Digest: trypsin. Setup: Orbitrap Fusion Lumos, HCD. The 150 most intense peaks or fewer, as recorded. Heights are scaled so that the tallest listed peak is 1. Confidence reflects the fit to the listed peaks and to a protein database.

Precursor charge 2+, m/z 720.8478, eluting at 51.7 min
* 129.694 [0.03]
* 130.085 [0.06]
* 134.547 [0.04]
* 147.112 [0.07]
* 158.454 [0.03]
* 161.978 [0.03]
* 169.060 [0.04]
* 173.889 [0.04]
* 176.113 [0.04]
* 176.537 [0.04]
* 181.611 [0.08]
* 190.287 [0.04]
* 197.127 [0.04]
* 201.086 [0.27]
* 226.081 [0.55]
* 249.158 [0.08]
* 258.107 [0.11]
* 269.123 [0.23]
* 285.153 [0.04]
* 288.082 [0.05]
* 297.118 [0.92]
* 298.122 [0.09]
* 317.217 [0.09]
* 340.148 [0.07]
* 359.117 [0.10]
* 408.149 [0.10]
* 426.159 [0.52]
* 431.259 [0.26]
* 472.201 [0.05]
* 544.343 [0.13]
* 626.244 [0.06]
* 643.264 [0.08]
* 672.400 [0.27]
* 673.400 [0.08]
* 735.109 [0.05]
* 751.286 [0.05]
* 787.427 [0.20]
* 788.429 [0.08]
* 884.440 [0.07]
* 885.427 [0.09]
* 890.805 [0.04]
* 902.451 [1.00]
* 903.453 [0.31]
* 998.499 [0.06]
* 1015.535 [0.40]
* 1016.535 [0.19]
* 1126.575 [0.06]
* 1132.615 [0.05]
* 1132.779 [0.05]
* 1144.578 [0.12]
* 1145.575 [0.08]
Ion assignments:
147.112 y1
317.217 y3
431.259 y4
544.343 y5
672.400 y7
787.427 y8
902.451 y9
1015.535 y10
1144.578 y11
169.060 b2
226.081 b3
297.118 b4
426.159 b5
130.085 y1-NH3
884.440 y9-H2O
885.427 y9-NH3
1126.575 y11-H2O
408.149 b5-H2O
751.286 b8-H2O
269.123 a4
201.086 int(AE)
258.107 int(GAE)
285.153 int(ING)
288.082 int(DDG)
359.117 int(DDGA)
298.122 b4 13C
673.400 y7 13C
788.429 y8 13C
903.453 y9 13C
1016.535 y10 13C
1145.575 y11 13C
Best hit: AN(-nh3)GAEIDDGAINGIK, leaning, 75%; alternatively something unlisted, doubtful, 25%
Observed mass: 1439.681 Da